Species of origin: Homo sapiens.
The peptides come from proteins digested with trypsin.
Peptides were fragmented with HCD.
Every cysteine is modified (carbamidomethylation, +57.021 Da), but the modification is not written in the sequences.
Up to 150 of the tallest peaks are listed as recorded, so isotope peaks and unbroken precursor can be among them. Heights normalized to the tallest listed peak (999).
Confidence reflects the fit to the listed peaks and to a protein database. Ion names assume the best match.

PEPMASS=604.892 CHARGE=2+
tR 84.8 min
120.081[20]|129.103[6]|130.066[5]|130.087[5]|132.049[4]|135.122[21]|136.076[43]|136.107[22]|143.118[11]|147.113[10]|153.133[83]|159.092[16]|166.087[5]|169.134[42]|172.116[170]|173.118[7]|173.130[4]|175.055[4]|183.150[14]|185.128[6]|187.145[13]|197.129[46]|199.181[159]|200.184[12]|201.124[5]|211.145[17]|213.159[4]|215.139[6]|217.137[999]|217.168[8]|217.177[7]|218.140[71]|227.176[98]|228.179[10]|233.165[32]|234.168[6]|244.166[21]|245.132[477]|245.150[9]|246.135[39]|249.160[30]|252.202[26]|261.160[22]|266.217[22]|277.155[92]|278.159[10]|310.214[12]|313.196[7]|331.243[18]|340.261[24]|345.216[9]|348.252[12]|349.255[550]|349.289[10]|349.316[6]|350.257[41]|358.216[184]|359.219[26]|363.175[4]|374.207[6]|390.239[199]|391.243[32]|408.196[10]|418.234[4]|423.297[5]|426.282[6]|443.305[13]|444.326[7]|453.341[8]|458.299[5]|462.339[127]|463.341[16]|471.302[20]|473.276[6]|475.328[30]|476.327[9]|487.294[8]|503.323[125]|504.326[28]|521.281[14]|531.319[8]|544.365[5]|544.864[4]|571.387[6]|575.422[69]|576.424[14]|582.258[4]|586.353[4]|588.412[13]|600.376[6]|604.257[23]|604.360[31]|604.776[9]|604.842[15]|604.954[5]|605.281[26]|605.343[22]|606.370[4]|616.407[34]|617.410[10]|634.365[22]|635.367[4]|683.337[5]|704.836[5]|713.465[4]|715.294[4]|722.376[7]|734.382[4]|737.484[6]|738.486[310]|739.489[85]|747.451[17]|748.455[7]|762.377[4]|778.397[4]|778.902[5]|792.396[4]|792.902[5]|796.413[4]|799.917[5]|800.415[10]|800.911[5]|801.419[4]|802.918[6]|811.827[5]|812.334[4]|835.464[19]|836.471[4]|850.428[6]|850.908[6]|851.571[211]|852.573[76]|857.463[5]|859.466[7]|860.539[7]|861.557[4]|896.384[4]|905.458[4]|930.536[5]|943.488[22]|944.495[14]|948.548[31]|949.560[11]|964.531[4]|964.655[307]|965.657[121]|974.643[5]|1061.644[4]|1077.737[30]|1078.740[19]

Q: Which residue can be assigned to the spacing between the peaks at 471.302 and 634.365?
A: The step is 163.063; tyrosine (Y) has residue mass 163.063 and matches it.

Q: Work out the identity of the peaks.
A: 153.133 y1 +K(+6); 252.202 y2 +V; 349.255 y3 +P; 462.339 y4 +L; 575.422 y5 +L; 738.486 y6 +Y; 851.571 y7 +I; 964.655 y8 +L; 1077.737 y9 +I; 245.132 b2 +MI; 358.216 b3 +L; 471.302 b4 +I; 634.365 b5 +Y; 747.451 b6 +L; 860.539 b7 +L; 135.122 y1-H2O; 136.107 y1-NH3; 331.243 y3-H2O; 444.326 y4-H2O; 217.137 a2; 443.305 a4; 606.370 a5; 169.134 PV-CO internal; 183.150 LP-CO internal; 197.129 PV internal; 199.181 IL-CO internal; 211.145 LP internal; 227.176 IL internal; 249.160 IY-CO internal; 277.155 IY internal; 310.214 LPV internal; 340.261 ILI internal; 390.239 LIY internal; 423.297 LLPV internal; 487.294 YLLP internal; 503.323 ILIY internal; 136.076 immonium Y; 200.184 IL-CO internal 13C; 218.140 a2 13C; 228.179 IL internal 13C; 246.135 b2 13C; 278.159 IY internal 13C; 350.257 y3 13C; 359.219 b3 13C; 391.243 LIY internal 13C; 463.341 y4 13C; 504.326 ILIY internal 13C; 576.424 y5 13C; 635.367 b5 13C; 739.489 y6 13C; 748.455 b6 13C; 852.573 y7 13C; 861.557 b7 13C; 965.657 y8 13C; 1078.740 y9 13C

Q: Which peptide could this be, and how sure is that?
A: MILIYLLPVK(+6)
How sure: 0.99